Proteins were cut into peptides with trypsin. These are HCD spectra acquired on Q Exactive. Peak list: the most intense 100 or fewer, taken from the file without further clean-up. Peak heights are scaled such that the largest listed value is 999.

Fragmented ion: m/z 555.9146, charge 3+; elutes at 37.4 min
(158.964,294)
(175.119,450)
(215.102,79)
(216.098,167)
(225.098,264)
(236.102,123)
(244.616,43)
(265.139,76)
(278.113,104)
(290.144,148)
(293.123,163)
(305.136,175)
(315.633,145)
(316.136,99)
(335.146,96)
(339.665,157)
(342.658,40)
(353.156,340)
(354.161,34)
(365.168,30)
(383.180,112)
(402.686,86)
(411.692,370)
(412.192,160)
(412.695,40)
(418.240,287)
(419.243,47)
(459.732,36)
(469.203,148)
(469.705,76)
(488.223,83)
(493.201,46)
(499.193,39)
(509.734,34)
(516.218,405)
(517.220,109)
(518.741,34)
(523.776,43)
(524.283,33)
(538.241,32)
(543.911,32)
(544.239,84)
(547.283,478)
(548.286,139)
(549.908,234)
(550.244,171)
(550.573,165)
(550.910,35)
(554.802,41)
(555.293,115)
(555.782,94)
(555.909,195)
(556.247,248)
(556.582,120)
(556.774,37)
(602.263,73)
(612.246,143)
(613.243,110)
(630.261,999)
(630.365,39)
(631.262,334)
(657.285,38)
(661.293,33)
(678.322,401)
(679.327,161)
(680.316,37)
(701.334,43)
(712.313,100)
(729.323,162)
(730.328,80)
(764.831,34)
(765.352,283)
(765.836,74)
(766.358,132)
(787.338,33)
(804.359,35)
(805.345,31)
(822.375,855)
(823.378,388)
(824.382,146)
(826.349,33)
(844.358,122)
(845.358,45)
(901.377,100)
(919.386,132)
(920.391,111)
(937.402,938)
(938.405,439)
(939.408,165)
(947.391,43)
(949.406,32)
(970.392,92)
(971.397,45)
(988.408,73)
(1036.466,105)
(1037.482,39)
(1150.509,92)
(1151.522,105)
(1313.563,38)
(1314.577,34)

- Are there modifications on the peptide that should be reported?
  Modifications to report: none.

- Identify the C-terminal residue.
  Arginine [R].

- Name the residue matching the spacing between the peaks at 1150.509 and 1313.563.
  The residue mass of tyrosine (Y) is 163.063, which matches the gap of 163.054.

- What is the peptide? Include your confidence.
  {"HSQYNVDGSMEKDR": "99%"}

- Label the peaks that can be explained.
  175.119,y1
215.102,internal VD
216.098,internal SQ
225.098,b2
265.139,y4-H2O++
278.113,internal YN
290.144,y2
315.633,b5++
316.136,b5++ isotope
335.146,b3-H2O
339.665,y5++
353.156,b3
354.161,b3 isotope
365.168,b6++
383.180,y6++
402.686,y7-H2O++
411.692,y7++
412.192,y7++ isotope
412.695,y7++ 2nd isotope
418.240,y3
419.243,y3 isotope
469.203,y8++
469.705,y8++ isotope
488.223,a4
493.201,internal SQYN
499.193,b4-NH3
509.734,y9-H2O++
516.218,b4
517.220,b4 isotope
518.741,y9++
547.283,y4
548.286,y4 isotope
549.908,p-H2O+++
550.244,p-H2O+++ isotope
550.573,p-H2O+++ 2nd isotope
550.910,p-H2O+++ 3rd isotope
555.909,p+++
556.247,p+++ isotope
556.582,p+++ 2nd isotope
602.263,a5
612.246,b5-H2O
630.261,b5
631.262,b5 isotope
657.285,y11++
661.293,y5-NH3
678.322,y5
679.327,y5 isotope
701.334,a6
712.313,b6-NH3
729.323,b6
730.328,b6 isotope
764.831,y13++
765.352,y6
766.358,y6 isotope
804.359,y7-H2O
805.345,y7-NH3
822.375,y7
823.378,y7 isotope
824.382,y7 2nd isotope
826.349,b7-H2O
844.358,b7
845.358,b7 isotope
901.377,b8
919.386,y8-H2O
920.391,y8-H2O isotope
937.402,y8
938.405,y8 isotope
939.408,y8 2nd isotope
970.392,b9-H2O
971.397,b9-H2O isotope
988.408,b9
1036.466,y9
1150.509,y10
1151.522,y10 isotope
1313.563,y11
1314.577,y11 isotope

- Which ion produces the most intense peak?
  m/z 630.261 is labelled b5, which refers to the first 5 residues (HSQYN), charge 1+.

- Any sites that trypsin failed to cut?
  The peptide has 1, after K12.

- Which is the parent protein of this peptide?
  Serine/threonine-protein phosphatase PGAM5, mitochondrial (Pgam5, Q562B5), residues 104 to 117.